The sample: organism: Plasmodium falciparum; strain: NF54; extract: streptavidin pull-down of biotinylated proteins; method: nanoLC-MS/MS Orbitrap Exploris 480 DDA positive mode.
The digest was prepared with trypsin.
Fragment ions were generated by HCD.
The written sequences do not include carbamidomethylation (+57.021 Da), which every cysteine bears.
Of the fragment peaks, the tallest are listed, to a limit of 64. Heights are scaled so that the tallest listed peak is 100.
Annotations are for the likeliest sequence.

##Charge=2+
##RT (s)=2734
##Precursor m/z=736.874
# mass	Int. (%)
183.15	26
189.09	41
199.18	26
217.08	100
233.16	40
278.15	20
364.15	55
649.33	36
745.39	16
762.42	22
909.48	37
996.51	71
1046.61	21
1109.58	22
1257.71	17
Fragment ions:
| m/z | ion |
|---|---|
| 278.15 | y2 |
| 649.33 | y5 |
| 762.42 | y6 |
| 909.48 | y7 |
| 996.51 | y8 |
| 1109.58 | y9 |
| 217.08 | b2 |
| 364.15 | b3 |
| 745.39 | y6-17 |
| 189.09 | a2 |
Ranking:
#1 SEFLSFLIEEMK (0.99)
Mods: none
Chemical formula: C68H105N13O21S
Intensity explained: 76%
Bond coverage: 7 of 11
Stretches of unproven order: S1-E2, I8-E10, M11-K12